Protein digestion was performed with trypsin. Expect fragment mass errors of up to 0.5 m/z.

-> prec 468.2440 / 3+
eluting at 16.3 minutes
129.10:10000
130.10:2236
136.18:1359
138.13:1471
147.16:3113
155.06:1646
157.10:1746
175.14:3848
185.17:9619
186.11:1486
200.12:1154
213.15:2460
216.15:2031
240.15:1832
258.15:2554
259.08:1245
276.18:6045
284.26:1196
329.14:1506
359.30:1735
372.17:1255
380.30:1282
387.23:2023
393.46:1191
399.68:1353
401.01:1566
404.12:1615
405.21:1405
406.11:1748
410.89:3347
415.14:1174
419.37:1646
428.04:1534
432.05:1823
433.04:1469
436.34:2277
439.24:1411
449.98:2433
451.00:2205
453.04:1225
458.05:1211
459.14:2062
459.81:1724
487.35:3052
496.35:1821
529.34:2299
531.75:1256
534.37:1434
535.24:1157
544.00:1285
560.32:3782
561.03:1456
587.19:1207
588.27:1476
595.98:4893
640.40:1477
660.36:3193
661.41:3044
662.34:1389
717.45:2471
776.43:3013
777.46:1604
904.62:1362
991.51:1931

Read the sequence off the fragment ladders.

The precursor m/z of 468.2440 at charge 3+ translates to a neutral mass of 1401.710 Da.

y series, read from the C-terminus, starting from water plus a proton (19.018):
y1 147.16: +128.14 = K/Q
y2 276.18: +129.02 = E
y3 405.21: +129.03 = E
y4 534.37: +129.16 = E
y5 662.34: +127.97 = K/Q
y6 776.43: +114.09 = N
y7 904.62: +128.19 = K/Q
y8 991.51: +86.89 = S
Beyond the last y ion, up to the whole peptide (MH+): 411.21 = residues not identified by this step

b series, reading in from the N-terminus, initial value a proton (1.007):
b2 213.15: +212.14 = a gap that could be D + P, or L/I + V
b3 284.26: +71.11 = A

Across the two ladders, b 284.26 to the complement of y 991.51: 127.95 = a gap that could be K/Q, or A + G

Putting the steps together: [gap 212.14]A[gap 127.95]S(K/Q)N(K/Q)EEE(K/Q). This is not a full sequence.

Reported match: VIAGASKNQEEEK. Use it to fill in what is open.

- VI: calculated 212.152, observed 212.14
- GA: calculated 128.059, observed 127.95
Its calculated mass is 1401.710 Da, and the precursor gives 1401.710.

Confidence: near certain
Identified fragments: 129.10 y1-H2O, 147.16 y1, 185.17 a2, 213.15 b2, 258.15 y2-H2O, 276.18 y2, 284.26 b3, 387.23 y3-H2O, 405.21 y3, 453.04 y7(2+), 496.35 y8(2+), 531.75 y9(2+), 534.37 y4, 560.32 y10(2+), 595.98 y11(2+), 662.34 y5, 776.43 y6, 777.46 y6+i, 904.62 y7, 991.51 y8